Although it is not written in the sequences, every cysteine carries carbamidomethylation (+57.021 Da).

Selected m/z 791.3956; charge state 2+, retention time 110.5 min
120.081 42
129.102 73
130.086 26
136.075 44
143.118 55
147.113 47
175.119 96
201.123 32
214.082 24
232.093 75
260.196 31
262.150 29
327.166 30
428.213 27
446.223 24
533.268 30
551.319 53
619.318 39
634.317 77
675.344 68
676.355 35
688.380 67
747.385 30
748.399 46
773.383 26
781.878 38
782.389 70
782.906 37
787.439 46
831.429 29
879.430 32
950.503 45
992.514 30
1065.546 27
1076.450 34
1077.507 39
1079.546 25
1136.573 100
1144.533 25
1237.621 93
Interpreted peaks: y1 147.113; y2 260.196; y5 551.319; y6 688.380; y7 787.439; y8 950.503; y9 1079.546; y10 1136.573; y11 1237.621; y11++ 619.318; b3 232.093; b5 446.223; y1-H2O 129.102; y1-NH3 130.086; b3-H2O 214.082; b4-H2O 327.166; b5-H2O 428.213; precursor-H2O++ 782.389; internal-SL 201.123; imm. Y 136.075
Top candidate: SGSLTGEYVHGAYLK (99%)
Chemical formula: C71H108N18O23 | Calculated monoisotopic mass: 1580.7835 Da | Precursor mass error: -4.3 ppm | Bond coverage: 10 of 14 | Termini: one end was not made by the enzyme | Residues the ladder does not order: S1-S3, G11-Y13

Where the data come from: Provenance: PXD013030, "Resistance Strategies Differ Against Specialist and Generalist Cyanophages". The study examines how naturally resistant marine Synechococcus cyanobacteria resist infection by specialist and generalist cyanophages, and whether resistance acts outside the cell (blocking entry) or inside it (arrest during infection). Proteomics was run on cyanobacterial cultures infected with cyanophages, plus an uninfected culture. The sample: organism: Synechococcus; treatment: cyanophage infection. The sample was digested using trypsin. Instrument used: Q Exactive. Fragmentation used: HCD.